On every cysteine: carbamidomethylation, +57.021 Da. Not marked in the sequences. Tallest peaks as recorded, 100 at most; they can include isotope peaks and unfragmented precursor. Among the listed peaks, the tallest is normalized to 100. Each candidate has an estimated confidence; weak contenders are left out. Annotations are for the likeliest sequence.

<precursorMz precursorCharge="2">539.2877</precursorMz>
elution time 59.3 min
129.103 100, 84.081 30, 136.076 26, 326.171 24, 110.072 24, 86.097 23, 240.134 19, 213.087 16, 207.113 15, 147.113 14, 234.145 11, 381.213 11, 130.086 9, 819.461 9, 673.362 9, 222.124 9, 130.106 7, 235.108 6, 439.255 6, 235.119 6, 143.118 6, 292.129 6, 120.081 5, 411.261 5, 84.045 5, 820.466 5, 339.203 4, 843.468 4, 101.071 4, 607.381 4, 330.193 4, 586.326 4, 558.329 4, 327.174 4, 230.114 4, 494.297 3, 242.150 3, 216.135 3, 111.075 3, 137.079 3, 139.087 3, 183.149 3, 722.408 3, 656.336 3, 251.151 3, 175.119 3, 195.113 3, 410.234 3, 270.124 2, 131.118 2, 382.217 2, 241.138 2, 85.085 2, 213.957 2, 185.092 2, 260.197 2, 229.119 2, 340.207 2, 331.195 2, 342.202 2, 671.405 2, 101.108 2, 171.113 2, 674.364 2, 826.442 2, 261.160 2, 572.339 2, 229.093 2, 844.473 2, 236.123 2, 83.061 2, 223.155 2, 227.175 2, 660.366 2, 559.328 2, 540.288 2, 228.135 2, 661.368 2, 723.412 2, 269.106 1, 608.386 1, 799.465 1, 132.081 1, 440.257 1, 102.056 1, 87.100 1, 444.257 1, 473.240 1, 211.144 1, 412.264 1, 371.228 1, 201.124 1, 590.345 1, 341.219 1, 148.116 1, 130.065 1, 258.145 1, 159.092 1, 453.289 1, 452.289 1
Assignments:
imm(L/I): 86.097
imm(L/I) isotope: 87.100
imm(Y): 136.076
imm(Y) isotope: 137.079
a2: 207.113
y2-NH3: 213.087
y2: 230.114
b2: 235.108
int GIS-H2O: 240.134
int GIS-H2O isotope: 241.138
int GIS: 258.145
b3: 292.129
int SSIR: 444.257
y5: 586.326
y6-NH3: 656.336
y6: 673.362
y6 isotope: 674.364
y8-NH3: 826.442
y8: 843.468
y8 isotope: 844.473
Possible sequences:
- AYGISSIRPN (good, 85%)
Monoisotopic mass: 1076.5615 Da
Error: -0.6 ppm
Matched intensity: 26%
Backbone bonds with an ion: 5 of 9
Precursor neutral mass: 1076.561 Da
Termini: one end was not made by the enzyme
Order not shown by the fragments: A1-Y2, S6-R8, P9-N10

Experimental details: Source species: Staphylococcus aureus. Sample conditions: strain: SA191REV (sequence type 239); material: cells; medium: LB. Peptides were generated by digestion with trypsin. Acquisition was done on Q Exactive HF.